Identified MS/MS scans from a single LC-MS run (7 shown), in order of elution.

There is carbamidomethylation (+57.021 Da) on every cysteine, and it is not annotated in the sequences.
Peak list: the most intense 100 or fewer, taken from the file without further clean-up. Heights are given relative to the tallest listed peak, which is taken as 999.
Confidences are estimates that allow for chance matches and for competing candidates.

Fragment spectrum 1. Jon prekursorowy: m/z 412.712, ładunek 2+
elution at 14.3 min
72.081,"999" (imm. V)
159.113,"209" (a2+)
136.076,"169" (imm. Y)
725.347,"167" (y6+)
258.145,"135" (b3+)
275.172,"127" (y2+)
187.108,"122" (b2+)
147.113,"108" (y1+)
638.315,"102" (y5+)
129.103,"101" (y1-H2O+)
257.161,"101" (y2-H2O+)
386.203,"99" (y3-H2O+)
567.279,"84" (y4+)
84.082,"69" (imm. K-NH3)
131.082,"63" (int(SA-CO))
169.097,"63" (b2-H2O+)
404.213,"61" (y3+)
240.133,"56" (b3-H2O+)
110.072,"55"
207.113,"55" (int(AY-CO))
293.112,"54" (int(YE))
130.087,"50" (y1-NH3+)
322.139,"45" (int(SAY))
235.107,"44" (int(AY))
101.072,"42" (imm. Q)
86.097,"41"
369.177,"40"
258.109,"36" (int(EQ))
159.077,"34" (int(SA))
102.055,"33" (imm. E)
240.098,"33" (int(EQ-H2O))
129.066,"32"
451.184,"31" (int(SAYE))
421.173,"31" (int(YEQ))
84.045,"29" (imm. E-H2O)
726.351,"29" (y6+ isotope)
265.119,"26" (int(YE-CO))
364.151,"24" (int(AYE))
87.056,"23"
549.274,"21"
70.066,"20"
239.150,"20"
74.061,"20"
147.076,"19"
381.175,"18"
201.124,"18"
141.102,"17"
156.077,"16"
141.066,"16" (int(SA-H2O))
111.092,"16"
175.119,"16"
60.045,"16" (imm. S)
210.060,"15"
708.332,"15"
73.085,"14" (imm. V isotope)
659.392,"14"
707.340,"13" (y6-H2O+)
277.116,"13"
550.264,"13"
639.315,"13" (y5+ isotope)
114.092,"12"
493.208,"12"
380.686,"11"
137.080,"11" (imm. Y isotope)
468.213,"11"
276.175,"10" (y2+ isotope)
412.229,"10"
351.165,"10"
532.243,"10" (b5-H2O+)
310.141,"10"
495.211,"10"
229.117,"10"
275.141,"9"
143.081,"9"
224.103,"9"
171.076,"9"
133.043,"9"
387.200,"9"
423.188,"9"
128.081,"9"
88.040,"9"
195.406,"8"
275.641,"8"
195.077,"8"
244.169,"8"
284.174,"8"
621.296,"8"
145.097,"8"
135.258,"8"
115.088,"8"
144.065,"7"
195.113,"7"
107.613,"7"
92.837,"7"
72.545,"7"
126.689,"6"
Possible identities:
1. VSAYEQK (very strong)
Modifications: none
Molecular formula: C36H57N9O13

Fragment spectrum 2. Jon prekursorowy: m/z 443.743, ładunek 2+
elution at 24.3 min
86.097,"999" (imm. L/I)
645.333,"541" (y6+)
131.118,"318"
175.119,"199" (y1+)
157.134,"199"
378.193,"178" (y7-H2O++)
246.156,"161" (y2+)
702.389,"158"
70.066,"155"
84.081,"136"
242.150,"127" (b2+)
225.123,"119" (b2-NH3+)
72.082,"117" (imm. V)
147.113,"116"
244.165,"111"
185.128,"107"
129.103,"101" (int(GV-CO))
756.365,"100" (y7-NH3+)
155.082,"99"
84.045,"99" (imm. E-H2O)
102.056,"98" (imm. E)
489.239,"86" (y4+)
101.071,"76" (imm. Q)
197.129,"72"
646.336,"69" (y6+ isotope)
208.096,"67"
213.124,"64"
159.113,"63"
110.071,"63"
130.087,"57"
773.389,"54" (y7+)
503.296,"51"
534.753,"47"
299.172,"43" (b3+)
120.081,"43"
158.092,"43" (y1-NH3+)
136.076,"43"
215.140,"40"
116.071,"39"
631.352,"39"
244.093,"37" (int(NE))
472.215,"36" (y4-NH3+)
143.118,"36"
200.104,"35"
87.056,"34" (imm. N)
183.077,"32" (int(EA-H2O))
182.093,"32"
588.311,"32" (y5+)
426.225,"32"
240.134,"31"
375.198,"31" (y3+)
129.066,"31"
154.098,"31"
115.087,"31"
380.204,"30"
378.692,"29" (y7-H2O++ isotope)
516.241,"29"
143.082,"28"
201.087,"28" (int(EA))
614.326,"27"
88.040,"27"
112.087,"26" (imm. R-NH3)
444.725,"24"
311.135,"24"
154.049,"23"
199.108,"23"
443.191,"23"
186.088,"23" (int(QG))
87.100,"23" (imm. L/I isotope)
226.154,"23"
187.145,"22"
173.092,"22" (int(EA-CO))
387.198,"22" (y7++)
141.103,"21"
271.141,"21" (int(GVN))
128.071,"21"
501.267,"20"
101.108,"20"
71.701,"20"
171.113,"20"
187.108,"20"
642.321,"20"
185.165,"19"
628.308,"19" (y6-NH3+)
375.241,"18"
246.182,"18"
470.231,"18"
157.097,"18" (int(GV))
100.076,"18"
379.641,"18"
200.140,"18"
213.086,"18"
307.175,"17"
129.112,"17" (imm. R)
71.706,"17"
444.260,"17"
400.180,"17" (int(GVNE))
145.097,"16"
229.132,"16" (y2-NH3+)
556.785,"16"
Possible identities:
1. LQGVNEAR (very strong)
Modifications: none
Molecular formula: C36H63N13O13

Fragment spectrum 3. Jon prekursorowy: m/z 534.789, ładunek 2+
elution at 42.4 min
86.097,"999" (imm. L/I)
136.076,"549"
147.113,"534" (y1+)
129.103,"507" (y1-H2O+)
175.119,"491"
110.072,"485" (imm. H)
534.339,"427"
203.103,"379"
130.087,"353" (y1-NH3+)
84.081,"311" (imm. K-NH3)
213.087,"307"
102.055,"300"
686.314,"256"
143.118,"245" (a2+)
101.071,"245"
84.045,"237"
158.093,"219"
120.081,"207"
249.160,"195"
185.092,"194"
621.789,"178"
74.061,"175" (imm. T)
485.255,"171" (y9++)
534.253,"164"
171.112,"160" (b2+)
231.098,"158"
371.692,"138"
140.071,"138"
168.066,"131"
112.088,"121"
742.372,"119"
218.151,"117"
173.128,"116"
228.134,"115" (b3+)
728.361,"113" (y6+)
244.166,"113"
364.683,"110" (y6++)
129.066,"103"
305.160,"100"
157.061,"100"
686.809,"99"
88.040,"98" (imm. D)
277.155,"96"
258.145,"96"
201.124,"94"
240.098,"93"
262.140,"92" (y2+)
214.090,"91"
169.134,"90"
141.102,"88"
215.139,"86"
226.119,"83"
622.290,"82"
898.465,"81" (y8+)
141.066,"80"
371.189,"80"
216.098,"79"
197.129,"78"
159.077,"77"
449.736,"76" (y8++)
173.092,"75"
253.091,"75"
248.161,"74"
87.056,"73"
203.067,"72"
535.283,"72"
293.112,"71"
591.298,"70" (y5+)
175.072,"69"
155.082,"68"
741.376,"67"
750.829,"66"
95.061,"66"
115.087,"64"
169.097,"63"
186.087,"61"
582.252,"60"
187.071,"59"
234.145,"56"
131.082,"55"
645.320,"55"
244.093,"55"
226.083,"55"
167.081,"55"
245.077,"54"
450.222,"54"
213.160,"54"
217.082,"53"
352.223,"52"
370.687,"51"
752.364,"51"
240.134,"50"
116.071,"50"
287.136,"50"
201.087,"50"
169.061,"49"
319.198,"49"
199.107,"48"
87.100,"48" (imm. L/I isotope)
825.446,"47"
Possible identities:
1. VAGLHDTLDK (very strong)
Modifications: none
Molecular formula: C46H77N13O16

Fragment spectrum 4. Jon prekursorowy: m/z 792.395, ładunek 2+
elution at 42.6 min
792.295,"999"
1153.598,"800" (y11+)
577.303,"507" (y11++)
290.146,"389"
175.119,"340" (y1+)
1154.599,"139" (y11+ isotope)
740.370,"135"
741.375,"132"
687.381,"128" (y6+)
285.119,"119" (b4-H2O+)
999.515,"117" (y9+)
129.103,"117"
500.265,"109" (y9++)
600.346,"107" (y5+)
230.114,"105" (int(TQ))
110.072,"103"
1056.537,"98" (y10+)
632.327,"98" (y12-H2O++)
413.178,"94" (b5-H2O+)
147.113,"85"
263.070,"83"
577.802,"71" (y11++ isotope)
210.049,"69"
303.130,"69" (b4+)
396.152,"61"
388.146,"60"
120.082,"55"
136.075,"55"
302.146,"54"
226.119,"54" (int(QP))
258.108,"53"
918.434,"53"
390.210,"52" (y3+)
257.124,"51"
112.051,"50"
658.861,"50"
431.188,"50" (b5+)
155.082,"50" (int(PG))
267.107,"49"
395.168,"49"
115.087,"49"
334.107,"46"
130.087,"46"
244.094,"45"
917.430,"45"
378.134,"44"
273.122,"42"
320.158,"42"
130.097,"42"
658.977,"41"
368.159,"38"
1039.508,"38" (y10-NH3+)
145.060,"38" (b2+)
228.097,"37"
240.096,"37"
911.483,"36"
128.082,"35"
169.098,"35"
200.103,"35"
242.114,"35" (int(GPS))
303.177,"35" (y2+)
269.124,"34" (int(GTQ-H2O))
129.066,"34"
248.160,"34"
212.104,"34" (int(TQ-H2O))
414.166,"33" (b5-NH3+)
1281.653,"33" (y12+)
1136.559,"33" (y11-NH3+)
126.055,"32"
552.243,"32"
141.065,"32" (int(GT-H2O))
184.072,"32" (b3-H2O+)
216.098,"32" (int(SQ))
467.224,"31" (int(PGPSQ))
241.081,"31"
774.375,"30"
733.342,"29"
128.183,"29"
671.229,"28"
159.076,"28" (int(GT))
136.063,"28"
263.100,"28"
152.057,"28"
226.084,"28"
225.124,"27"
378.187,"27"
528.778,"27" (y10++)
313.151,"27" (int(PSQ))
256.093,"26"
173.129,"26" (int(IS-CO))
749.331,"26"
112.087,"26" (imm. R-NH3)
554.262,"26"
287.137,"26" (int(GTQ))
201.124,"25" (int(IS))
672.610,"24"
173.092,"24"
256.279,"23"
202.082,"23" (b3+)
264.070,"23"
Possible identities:
1. GSGTQPGPSQSPISQR (very strong)
Modifications: none
Molecular formula: C64H106N22O25

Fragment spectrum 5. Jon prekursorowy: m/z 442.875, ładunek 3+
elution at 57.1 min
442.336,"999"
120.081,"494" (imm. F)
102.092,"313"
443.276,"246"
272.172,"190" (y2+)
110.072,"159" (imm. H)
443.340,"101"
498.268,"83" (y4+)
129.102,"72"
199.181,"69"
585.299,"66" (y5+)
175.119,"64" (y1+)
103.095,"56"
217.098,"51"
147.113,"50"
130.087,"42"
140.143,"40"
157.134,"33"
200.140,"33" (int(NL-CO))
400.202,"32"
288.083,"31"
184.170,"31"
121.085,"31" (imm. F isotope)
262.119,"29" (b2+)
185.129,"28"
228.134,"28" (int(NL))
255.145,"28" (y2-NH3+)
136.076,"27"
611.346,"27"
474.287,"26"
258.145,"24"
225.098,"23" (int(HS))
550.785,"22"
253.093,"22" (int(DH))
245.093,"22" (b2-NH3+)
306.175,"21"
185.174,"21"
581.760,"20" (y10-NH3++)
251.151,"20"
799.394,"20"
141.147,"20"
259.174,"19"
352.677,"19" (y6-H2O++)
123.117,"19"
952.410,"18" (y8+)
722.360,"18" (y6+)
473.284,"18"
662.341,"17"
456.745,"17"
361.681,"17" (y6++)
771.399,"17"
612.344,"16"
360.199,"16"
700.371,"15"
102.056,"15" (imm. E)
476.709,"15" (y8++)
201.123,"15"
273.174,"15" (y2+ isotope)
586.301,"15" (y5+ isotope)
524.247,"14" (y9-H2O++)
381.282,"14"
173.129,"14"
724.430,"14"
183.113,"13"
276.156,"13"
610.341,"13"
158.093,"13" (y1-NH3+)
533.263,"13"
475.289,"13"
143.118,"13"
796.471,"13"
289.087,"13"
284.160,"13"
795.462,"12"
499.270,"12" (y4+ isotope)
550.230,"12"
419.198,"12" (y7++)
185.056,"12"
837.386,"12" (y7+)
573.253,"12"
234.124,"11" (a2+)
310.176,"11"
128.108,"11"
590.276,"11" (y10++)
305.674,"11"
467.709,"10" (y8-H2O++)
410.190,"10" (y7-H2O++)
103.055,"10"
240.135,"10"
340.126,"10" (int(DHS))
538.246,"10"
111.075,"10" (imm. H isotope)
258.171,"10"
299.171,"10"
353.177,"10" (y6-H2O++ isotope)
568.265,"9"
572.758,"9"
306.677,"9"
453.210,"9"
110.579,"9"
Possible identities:
1. FNLDDHSPEPR (very strong)
Modifications: none
Molecular formula: C57H83N17O20

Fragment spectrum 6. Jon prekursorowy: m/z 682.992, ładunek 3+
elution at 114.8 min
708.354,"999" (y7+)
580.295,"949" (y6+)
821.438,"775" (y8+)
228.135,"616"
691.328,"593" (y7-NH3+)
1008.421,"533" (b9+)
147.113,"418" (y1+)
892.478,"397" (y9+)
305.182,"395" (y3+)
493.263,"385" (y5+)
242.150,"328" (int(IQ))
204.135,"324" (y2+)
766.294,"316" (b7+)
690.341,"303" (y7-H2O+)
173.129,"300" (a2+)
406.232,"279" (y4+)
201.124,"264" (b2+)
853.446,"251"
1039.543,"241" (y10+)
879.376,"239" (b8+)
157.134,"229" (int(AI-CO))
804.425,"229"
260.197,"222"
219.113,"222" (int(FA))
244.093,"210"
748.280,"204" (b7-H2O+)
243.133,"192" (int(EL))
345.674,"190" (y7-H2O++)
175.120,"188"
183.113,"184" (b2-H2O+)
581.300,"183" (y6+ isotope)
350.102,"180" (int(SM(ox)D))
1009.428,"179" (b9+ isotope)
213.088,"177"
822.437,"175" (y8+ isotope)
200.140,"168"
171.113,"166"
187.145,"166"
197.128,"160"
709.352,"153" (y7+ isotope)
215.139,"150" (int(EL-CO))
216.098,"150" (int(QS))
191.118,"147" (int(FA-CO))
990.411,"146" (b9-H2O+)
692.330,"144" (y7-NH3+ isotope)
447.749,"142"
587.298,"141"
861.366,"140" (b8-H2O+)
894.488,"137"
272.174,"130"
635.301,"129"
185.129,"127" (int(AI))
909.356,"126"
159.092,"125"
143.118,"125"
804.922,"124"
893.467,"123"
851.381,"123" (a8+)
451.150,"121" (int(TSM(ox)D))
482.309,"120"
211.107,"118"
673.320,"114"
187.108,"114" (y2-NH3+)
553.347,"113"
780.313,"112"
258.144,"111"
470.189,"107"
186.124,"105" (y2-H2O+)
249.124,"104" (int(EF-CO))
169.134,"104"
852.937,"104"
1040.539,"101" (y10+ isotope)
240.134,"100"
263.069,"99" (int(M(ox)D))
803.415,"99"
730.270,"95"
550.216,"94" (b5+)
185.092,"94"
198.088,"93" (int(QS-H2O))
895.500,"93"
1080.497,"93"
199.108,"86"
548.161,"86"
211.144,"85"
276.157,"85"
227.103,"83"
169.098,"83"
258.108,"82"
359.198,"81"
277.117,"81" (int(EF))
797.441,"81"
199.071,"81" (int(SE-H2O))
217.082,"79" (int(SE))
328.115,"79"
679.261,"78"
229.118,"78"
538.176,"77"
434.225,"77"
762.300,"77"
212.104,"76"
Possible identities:
1. VTSM(ox)DSELEFAIQSSTTGK (very strong)
Modifications: oxidation on M4
Molecular formula: C85H139N21O35S

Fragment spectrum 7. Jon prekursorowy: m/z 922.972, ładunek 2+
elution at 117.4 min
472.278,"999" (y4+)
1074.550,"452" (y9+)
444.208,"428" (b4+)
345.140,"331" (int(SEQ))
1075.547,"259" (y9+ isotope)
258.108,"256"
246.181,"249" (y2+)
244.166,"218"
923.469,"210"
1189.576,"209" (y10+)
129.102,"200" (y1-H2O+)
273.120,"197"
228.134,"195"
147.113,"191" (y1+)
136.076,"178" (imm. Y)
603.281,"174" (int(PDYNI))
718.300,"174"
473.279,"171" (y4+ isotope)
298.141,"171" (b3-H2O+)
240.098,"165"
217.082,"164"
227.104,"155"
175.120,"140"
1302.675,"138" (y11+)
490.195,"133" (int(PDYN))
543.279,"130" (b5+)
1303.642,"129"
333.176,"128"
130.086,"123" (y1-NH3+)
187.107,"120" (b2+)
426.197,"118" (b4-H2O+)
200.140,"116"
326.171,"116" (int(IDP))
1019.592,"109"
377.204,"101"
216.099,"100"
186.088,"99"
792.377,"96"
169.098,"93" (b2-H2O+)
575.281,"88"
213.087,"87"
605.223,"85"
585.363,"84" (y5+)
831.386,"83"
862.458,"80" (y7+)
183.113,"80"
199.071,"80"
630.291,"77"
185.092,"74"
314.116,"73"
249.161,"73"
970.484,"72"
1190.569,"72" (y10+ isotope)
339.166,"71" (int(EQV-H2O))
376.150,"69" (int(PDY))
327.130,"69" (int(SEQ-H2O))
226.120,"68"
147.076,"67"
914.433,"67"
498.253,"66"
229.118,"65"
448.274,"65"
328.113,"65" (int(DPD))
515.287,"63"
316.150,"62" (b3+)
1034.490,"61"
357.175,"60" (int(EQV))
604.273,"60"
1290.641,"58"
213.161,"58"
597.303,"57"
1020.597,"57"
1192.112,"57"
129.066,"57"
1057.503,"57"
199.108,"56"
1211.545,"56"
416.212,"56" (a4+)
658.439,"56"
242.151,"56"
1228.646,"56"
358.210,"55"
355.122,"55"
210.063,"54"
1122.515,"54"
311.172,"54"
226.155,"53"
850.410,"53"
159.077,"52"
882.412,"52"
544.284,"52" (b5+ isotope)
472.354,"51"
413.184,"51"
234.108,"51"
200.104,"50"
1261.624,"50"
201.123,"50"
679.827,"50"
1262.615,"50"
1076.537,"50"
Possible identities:
1. VSEQVIDPDYNIPEVK (very strong)
Modifications: none
Molecular formula: C82H129N19O29

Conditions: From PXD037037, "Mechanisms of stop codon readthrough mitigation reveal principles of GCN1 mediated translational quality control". Organisms in this study: Caenorhabditis elegans and Homo sapiens. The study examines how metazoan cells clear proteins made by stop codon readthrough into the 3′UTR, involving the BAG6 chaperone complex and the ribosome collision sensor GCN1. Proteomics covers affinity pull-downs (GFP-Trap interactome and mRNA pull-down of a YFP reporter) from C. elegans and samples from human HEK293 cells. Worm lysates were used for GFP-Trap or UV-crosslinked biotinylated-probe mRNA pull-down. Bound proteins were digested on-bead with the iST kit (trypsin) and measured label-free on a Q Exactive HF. Enzymatic digestion was performed using trypsin. Instrument and fragmentation method: Q Exactive HF, HCD.